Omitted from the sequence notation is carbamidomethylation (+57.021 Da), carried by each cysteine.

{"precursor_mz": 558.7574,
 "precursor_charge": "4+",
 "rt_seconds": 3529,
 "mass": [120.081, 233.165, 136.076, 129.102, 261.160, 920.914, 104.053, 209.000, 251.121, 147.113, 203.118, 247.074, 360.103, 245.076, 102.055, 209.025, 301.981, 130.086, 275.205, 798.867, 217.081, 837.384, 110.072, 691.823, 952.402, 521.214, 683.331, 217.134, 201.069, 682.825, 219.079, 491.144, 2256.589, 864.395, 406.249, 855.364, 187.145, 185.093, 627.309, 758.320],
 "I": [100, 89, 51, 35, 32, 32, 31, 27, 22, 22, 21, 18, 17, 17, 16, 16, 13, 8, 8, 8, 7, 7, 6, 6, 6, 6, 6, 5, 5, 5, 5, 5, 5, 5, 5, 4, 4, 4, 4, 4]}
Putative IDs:
  LFMDEDVETDKDEASTMKK (good, 90%)
PTMs: none
Formula: C93H150N22O37S2
Precursor mass error: +1.4 ppm
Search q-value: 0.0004
Labelled peaks: 120.081 imm F, 233.165 a2+, 129.102 y1-H2O+, 261.160 b2+, 920.914 y16++, 104.053 imm M, 147.113 y1+, 247.074 internal MD, 360.103 internal DED, 245.076 internal DE, 102.055 imm E, 130.086 y1-NH3+, 275.205 y2+, 798.867 y14++, 217.081 internal TD, 691.823 y12++, 683.331 y12-H2O++ isotope, 682.825 y12-H2O++, 219.079 internal MD-CO, 491.144 internal MDED, 406.249 y3+, 627.309 y11++

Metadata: Derived from Arabidopsis thaliana. Experimental condition: strain: Columbia-0; genotype: wild type. Digested with trypsin. Tandem mass spectra were obtained on Q Exactive HF by means of HCD fragmentation.